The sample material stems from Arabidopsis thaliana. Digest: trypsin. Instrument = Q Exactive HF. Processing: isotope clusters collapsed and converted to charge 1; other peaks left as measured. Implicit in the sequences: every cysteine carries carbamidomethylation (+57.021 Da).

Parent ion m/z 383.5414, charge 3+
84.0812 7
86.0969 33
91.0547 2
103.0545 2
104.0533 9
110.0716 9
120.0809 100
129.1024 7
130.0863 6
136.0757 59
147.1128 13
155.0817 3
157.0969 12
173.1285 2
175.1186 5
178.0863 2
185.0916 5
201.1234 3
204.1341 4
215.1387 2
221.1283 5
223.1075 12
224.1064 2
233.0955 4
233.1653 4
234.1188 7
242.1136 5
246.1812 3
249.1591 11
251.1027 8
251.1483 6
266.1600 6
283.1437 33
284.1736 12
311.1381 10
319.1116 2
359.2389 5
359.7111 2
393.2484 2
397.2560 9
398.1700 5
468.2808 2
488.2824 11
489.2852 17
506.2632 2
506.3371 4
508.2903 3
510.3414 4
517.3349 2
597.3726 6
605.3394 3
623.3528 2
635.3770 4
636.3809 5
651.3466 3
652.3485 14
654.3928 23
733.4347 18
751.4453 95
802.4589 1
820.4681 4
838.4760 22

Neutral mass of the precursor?
The neutral mass is 1147.602 Da, from (m/z − 1.00728) × 3.

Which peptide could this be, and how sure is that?
FYSPGSLLHK
Conf.: high, 99%
Not ruled out: none

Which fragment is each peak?
120.0809 imm(F); 751.4453 y7; 136.0757 imm(Y); 86.0969 imm(L/I); 283.1437 a2; 654.3928 y6; 838.4760 y8; 733.4347 y7-H2O; 147.1128 y1; 223.1075 int(YS-CO); 157.0969 int(SP-CO); 284.1736 y2; 311.1381 b2; 397.2560 y3; 110.0716 imm(H); 251.1027 int(YS); 84.0812 imm(K-NH3); 129.1024 y1-H2O; 130.0863 y1-NH3; 266.1600 y2-H2O; 251.1483 int(LH); 597.3726 y5; 185.0916 int(SP); 242.1136 int(SPG); 636.3809 y6-H2O; 398.1700 b3; 820.4681 y8-H2O; 510.3414 y4; 605.3394 int(PGSLLH); 201.1234 int(SL); 155.0817 int(PG); 468.2808 int(PGSLL); 173.1285 int(SL-CO)

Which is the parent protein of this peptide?
Vacuolar protein-sorting-associated protein 37 homolog 1 (VPS37-1, Q9SCP9), residues 153 to 162; it is shared, with other genes numbering 2.

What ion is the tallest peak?
That's imm(F) at m/z 120.0809, in other words the immonium ion of phenylalanine.